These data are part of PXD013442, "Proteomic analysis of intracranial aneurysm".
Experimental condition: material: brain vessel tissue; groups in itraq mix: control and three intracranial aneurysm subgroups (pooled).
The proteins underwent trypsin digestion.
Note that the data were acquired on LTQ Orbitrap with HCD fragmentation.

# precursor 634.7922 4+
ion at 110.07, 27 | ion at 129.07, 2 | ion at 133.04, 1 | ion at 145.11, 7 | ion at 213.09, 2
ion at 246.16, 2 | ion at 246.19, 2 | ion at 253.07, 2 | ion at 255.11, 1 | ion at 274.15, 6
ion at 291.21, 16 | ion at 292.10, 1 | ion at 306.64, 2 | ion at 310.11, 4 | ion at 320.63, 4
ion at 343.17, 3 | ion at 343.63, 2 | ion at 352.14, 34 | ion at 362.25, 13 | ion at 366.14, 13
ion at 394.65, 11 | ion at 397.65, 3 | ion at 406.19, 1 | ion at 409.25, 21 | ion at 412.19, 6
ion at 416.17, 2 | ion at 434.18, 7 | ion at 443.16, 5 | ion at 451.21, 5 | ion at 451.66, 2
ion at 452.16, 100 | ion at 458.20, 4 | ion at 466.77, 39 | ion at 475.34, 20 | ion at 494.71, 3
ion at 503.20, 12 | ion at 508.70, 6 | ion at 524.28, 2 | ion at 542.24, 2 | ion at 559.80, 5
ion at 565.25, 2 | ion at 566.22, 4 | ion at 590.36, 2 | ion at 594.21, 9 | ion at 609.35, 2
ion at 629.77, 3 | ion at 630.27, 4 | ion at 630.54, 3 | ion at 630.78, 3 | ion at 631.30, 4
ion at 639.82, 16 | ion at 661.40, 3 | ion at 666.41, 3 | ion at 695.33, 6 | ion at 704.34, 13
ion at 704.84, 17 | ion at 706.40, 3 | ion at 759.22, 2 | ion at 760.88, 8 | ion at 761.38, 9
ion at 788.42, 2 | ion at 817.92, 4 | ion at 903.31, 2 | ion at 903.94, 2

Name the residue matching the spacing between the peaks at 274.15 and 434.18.
A difference of 160.03 is observed; it matches cysteine (C) with carbamidomethylation, residue mass 160.03.

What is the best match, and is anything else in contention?
[iTRAQ4plex]-EC[Carbamidomethyl]C[Carbamidomethyl]HGDLLEC[Carbamidomethyl]ADDRADLAK[iTRAQ4plex]
Conf.: very high, 99%

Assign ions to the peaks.
- 110.07: immonium H
- 133.04: immonium C(cam)
- 145.11: cleaved tag
- 246.16: a(1)
- 274.15: b(1)
- 291.21: y(1)
- 310.11: internal HGD
- 343.17: internal DRA
- 362.25: y(2)
- 366.14: b(4)++
- 394.65: b(5)++
- 406.19: a(2)
- 409.25: y(6)++
- 416.17: b(2)-H2O
- 434.18: b(2)
- 443.16: b(6)-H2O++
- 452.16: b(6)++
- 458.20: internal ADDR
- 466.77: y(7)++
- 475.34: y(3)
- 508.70: b(7)++
- 524.28: y(8)++
- 559.80: y(9)++
- 565.25: b(8)++
- 566.22: a(3)
- 590.36: y(4)
- 594.21: b(3)
- 629.77: b(9)++
- 630.27: b(9)++ iso1
- 630.54: prec-NH3++++
- 631.30: y(10)-NH3++
- 639.82: y(10)++
- 661.40: y(5)
- 695.33: y(11)-H2O++
- 704.34: y(11)++
- 704.84: y(11)++ iso1
- 760.88: y(12)++
- 761.38: y(12)++ iso1
- 903.31: b(6)

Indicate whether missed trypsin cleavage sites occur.
Cleavage was missed after R14, for a total of 1.